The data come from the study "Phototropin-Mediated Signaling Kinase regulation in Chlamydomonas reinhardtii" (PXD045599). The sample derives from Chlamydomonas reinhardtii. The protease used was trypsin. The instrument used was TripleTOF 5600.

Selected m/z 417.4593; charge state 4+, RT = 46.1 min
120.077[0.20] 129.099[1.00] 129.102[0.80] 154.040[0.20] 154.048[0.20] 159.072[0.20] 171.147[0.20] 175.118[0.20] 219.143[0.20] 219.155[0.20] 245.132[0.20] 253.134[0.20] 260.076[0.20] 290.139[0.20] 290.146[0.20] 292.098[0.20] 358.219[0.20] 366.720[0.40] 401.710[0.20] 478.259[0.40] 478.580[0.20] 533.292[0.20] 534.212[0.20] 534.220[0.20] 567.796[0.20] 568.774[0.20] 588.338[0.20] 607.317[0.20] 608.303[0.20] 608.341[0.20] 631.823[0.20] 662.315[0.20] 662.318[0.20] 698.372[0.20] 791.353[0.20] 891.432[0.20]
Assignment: SM(ox)GLKPFVEKDEDR, 0.99
Mods: oxidation on M2
Explained intensity: 20%
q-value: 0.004
Source protein: alanine--glyoxylate transaminase (CHLRE_06g294650v5, A8JFJ2)
Taxon: Chlamydomonas reinhardtii
Observed mass: 1665.808 Da
Order not shown by the fragments: S1-M2, K5-V8, D11-E12
Peak labels: y1 = 175.12, y2 = 290.15, b3 = 292.10, y12^3+ = 478.26, y4 = 534.21, y10^2+ = 631.82, y5 = 662.32, y6 = 791.35